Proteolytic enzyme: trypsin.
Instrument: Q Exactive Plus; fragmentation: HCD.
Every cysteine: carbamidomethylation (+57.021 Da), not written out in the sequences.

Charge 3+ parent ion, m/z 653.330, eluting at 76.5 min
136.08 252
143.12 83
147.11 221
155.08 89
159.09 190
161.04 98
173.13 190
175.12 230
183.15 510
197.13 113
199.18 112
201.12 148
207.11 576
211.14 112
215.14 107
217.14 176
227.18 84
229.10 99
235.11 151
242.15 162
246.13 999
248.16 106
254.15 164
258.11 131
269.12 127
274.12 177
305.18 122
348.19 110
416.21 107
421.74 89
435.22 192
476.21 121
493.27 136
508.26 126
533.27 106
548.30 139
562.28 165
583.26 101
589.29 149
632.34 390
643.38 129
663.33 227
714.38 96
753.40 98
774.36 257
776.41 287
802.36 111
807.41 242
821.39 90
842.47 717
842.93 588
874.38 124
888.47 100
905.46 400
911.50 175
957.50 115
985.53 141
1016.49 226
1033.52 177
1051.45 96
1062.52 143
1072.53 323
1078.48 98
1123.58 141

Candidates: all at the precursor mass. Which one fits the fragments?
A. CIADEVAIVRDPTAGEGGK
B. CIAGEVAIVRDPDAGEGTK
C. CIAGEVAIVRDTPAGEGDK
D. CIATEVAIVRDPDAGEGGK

Pick B, CIAGEVAIVRDPDAGEGTK. Matches (b and y ions) = 4 for A, 10 for B, 6 for C and 5 for D.

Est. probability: 0.99
Annotation: 147.11 (y1), 242.15 (IAG internal), 246.13 (y5(2+)), 248.16 (y2), 258.11 (AGE internal), 274.12 (b2), 305.18 (y3), 416.21 (y4-H2O), 562.28 (y6), 714.38 (y14(2+)), 774.36 (y8), 807.41 (y16(2+)), 842.93 (y17(2+))
Probably mixed in: SFDDPIVQTER, 2+, precursor 653.82. Ions: 175.12 (y1), 235.11 (b2), 533.27 (y4), 632.34 (y5), 842.47 (y7), 957.50 (y8), 1072.53 (y9)